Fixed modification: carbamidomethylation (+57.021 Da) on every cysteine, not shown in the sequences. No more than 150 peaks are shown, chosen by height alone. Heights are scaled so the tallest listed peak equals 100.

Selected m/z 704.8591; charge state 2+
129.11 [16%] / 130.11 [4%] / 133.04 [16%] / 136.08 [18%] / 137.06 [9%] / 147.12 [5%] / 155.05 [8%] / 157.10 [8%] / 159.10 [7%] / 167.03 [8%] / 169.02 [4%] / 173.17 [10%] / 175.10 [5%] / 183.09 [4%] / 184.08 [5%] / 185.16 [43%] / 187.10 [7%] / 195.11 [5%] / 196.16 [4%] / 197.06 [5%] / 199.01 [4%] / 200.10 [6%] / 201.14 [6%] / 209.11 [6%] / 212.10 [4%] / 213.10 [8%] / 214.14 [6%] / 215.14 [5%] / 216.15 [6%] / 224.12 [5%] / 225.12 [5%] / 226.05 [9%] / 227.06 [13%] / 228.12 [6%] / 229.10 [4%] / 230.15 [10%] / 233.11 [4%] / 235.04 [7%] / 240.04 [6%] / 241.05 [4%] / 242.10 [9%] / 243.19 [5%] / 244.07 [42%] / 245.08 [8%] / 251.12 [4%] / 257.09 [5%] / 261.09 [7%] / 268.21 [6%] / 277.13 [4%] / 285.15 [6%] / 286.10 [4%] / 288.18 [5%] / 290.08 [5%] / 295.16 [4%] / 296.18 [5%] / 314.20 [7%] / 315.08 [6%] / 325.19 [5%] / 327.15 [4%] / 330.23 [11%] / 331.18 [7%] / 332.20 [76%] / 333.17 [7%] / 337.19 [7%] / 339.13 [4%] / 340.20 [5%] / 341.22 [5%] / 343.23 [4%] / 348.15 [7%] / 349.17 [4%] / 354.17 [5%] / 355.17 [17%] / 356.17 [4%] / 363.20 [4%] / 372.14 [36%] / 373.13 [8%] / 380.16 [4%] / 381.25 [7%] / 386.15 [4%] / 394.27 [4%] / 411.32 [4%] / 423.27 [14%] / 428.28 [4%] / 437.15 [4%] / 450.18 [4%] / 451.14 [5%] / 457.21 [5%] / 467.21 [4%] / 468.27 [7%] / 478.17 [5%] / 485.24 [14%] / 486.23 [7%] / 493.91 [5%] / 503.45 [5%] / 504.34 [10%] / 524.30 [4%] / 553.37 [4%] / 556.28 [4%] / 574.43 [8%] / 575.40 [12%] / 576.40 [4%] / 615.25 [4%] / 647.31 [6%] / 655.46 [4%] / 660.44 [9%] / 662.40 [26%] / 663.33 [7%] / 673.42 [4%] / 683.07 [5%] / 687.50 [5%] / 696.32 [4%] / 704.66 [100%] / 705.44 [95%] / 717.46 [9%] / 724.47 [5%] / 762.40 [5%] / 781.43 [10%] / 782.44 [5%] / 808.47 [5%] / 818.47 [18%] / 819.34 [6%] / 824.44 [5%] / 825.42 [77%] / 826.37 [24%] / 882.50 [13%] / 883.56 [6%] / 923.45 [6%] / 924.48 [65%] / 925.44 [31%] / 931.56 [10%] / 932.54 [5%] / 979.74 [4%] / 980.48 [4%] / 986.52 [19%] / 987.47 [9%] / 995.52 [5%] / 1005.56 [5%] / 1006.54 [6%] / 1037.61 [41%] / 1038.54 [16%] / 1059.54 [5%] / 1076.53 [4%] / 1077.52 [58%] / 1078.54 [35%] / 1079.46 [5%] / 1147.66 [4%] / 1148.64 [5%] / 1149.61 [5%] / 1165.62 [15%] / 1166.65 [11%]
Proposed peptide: DQQLVYSAGVYR[Label:13C(6)15N(4)] (confidence 99%)
Modifications: a heavy SILAC label on R12
Elemental formula: C56[13C]6H95N13[15N]4O20
Calculated monoisotopic mass: 1407.7022 Da
Share of listed intensity explained: 38%
Protein match: Anaphase-promoting complex subunit 2 (ANAPC2, Q9UJX6)
Species: Homo sapiens
Neutral mass: 1407.704 Da
Fragment matches: 136.08 is Y immonium | 167.03 is y1-H2O+ | 185.16 is y1+ | 216.15 is a2+ | 226.05 is b2-H2O+ | 227.06 is b2-NH3+ | 244.07 is b2+ | 330.23 is y2-H2O+ | 348.15 is y2+ | 354.17 is b3-H2O+ | 355.17 is b3-NH3+ | 356.17 is b3-NH3+ 13C | 372.14 is b3+ | 373.13 is b3+ 13C | 457.21 is a4+ | 467.21 is b4-H2O+ | 468.27 is b4-NH3+ | 485.24 is b4+ | 504.34 is y4+ | 556.28 is a5+ | 575.40 is y5+ | 576.40 is y5+ 13C | 647.31 is y11++ | 662.40 is y6+ | 663.33 is y6+ 13C | 825.42 is y7+ | 826.37 is y7+ 13C | 924.48 is y8+ | 925.44 is y8+ 13C | 1037.61 is y9+ | 1038.54 is y9+ 13C | 1147.66 is y10-H2O+ | 1148.64 is y10-NH3+ | 1149.61 is y10-NH3+ 13C | 1165.62 is y10+ | 1166.65 is y10+ 13C

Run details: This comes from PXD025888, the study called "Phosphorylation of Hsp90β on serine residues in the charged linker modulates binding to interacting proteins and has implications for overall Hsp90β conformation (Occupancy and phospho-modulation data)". The sample comes from Homo sapiens. The instrument was Orbitrap Fusion. The fragment scans are low resolution (about ±0.5 m/z).